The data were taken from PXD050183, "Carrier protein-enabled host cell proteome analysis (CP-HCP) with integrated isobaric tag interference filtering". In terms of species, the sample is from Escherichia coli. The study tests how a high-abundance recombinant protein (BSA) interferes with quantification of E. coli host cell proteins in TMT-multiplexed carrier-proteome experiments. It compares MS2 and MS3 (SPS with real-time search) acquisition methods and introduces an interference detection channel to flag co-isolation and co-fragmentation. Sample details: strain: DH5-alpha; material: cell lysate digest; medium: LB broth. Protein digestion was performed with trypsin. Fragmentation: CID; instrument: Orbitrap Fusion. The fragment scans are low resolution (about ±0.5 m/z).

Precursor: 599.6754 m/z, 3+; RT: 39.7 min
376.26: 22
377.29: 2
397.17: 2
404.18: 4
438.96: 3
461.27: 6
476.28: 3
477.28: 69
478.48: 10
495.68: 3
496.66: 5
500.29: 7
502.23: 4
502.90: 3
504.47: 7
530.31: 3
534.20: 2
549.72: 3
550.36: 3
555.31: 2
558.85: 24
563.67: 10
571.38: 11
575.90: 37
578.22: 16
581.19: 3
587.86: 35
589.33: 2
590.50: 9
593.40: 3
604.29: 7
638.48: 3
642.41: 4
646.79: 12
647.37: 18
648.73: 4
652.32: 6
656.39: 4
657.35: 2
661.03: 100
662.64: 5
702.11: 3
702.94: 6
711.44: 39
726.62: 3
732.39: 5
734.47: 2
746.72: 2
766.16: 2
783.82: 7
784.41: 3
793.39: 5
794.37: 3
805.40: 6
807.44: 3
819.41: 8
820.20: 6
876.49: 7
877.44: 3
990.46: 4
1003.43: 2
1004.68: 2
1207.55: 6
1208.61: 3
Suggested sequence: [TMT6plex]-IADIYANC[Carbamidomethyl]GITK[TMT6plex] (0.99)
Mods: a TMT 6/10/11-plex tag on the N-terminus, carbamidomethylation on C8 and a TMT 6/10/11-plex tag on K12 | Calculated mass: 1795.9908 Da | Precursor error: +7.5 ppm | Backbone bonds with an ion: 8 of 11 | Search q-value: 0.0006 | Protein's organism: Escherichia coli | Precursor neutral mass: 1796.004 Da | Order taken from the database: I1-I4
Peak annotations: y1 at 376.26, y1 M+1 at 377.29, y6(2+) at 461.27, y2 at 477.28, y2 M+1 at 478.48, b8(2+) at 575.90, y8(2+) at 578.22, y3 at 590.50, b9(2+) at 604.29, b4 at 642.41, y4 at 647.37, b10(2+) at 661.03, b11(2+) at 711.44, b5 at 805.40, y5 at 807.44, b6 at 876.49, b6 M+1 at 877.44, b7 at 990.46, b9 at 1207.55, b9 M+1 at 1208.61